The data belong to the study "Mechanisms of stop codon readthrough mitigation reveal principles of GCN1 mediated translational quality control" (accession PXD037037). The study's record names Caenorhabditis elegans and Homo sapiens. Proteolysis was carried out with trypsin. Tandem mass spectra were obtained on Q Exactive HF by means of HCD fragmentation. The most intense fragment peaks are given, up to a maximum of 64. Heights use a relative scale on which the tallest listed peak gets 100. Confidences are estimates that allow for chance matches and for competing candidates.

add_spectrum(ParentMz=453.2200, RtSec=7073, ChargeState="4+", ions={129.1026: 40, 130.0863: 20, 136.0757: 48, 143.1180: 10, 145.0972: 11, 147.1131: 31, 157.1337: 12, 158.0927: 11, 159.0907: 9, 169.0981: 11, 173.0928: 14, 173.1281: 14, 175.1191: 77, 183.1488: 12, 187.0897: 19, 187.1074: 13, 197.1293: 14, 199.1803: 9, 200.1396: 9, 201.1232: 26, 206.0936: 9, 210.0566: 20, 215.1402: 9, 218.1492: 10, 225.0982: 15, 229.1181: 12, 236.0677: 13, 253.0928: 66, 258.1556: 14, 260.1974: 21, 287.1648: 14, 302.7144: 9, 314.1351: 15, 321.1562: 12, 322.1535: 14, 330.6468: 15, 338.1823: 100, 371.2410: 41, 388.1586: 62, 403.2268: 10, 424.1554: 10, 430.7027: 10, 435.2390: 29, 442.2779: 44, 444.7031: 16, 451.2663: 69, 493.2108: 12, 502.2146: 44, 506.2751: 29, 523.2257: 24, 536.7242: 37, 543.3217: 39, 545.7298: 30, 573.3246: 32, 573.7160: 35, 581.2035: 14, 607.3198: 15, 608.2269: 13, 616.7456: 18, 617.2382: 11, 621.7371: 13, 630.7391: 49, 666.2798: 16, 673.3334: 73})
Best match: DHGNVHDLDSLTALM[Oxidation]R 99%
Modified residues: oxidation on M15; Calculated mass: 1808.8475 Da; Precursor mass error: +1.8 ppm; Intensity explained: 41%; Backbone bonds with an ion: 13 of 15; Protein's organism: Caenorhabditis elegans; Precursor neutral mass: 1808.851 Da; Stretches of unproven order: D1-H2, G3-N4
Identified fragments:
* 175.12 = y1
* 253.09 = b2
* 388.16 = b7^2
* 502.21 = b9^2
* 442.28 = y4-CH4SO
* 371.24 = y3-CH4SO
* 543.32 = y5-CH4SO
* 536.72 = b10-H2O^2
* 545.73 = b10^2
* 506.28 = y4
* 435.24 = y3
* 523.23 = b5
* 444.70 = b8^2
* 225.10 = a2
* 607.32 = y5
* 330.65 = b6^2
* 258.16 = y2-CH4SO
* 322.15 = y2
* 493.21 = b9-H2O^2
* 158.09 = y1-NH3
* 424.16 = b4